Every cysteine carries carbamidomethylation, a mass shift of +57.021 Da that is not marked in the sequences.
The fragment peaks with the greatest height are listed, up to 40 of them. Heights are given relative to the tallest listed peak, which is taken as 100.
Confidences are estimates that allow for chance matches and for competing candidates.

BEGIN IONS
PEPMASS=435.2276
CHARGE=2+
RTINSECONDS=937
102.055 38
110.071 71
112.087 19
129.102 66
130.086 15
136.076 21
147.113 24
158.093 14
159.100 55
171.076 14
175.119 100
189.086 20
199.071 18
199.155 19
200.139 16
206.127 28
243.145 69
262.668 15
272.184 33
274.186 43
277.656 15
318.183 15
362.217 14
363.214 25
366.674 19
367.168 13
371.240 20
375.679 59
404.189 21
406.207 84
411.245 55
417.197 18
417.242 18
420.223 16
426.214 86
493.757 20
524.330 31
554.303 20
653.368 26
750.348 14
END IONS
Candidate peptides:
1. ESELHVR (high)
Elemental formula: C36H60N12O13 | Mass error: +0.4 ppm | Matched intensity: 36% | Protein: MI domain-containing protein (AXG93_2964s1260, A0A176VIT2) | Protein positions: 273-279 | Observed mass: 868.441 Da | Order not fixed by the main ion series: E1-S2
Ions assigned: y1+ = 175.119, imm. H = 110.071, y3+ = 411.245, y2+ = 274.186, a1+ = 102.055, y4+ = 524.330, y5+ = 653.368, a2+ = 189.086, imm. R-NH3 = 112.087, b2-H2O+ = 199.071, y5-H2O++ = 318.183, y4++ = 262.668, y1-NH3+ = 158.093

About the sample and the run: Material from Marchantia polymorpha was analysed. Experimental condition: run type: fraction series; material: thallus with rhizoids; pooled conditions: Tak-1, Tak-2, Mpfer-1, Mpmri-1; extract: strong cation exchange fractionation; fraction: SCX fraction 8. The sample was digested using trypsin. Data were collected with HCD fragmentation on Q Exactive Plus.